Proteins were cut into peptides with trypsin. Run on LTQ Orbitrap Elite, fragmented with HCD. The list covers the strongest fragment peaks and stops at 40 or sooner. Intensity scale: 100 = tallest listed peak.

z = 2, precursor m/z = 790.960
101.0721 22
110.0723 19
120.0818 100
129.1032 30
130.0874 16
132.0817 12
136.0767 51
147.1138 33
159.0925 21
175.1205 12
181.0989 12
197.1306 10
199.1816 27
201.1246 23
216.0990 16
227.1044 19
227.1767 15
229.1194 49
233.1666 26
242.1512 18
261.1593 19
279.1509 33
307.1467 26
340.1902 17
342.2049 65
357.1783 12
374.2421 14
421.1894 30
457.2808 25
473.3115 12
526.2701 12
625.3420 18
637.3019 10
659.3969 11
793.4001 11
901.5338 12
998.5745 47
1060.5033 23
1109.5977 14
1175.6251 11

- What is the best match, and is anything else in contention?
  LDLIQPEIWVLNK
Reliability: 0.99
Could also be: none found

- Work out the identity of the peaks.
  y(1) 147.11, y(2) 261.16, y(3) 374.24, y(4) 473.31, y(5) 659.40, y(8) 998.57, b(2) 229.12, b(3) 342.20, y(1)-H2O 129.10, y(1)-NH3 130.09, y(9)-NH3 1109.60, a(2) 201.12, int. PEI 340.19, int. PEIW 526.27, int. PEIWV 625.34, immonium Q 101.07, immonium W 159.09

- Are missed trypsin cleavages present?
  No, none.

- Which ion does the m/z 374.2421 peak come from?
  m/z 374.2421, ion y(3), the last 3 residues (LNK), charge 1+.

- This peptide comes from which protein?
  Aspartic endopeptidase (YPS7, Q5AH56), residues 161 to 173.